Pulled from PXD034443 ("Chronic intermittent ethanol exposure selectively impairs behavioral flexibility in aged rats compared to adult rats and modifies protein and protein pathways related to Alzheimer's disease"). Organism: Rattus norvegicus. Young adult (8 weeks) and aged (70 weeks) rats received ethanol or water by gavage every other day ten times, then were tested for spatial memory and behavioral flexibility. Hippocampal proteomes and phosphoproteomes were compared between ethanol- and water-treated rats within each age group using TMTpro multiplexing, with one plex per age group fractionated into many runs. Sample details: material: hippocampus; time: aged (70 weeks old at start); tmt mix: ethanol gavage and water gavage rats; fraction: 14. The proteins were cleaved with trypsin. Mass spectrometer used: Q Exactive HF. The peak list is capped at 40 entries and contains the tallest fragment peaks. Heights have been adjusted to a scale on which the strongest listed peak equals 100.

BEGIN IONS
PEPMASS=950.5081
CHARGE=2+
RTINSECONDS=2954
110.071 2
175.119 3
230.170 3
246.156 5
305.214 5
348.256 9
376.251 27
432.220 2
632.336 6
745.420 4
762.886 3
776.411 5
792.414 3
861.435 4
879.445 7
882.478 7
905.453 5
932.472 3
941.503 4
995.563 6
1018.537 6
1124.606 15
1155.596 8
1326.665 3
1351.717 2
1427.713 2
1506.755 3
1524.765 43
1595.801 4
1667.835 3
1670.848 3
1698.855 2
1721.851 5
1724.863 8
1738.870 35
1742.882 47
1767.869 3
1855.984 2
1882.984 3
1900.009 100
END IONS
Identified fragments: 1900.009 parent, 1524.765 y14, 376.251 b1, 1124.606 y10, 348.256 a1, 1155.596 b8, 882.478 y8, 1018.537 b7, 995.563 y9, 632.336 y6, 246.156 y2, 905.453 b6, 305.214 tag ion, 776.411 b5, 941.503 parent-H2O²⁺, 745.420 y7, 1326.665 y12, 175.119 y1, 1506.755 y14-H2O, 762.886 y14²⁺, 1351.717 b10-H2O, 432.220 y4, 110.071 immonium H, 1427.713 y13
Peptide call: [TMTpro]-APTSDEIHITVGEAR
Assignment confidence: 0.99
Mods: a TMTpro tag on the N-terminus
Theoretical neutral mass: 1899.0022 Da
Bonds covered: 11 of 14
Protein's organism: Rattus norvegicus
Neutral mass: 1899.002 Da
Order taken from the database: S4-D5, T10-V11, G12-E13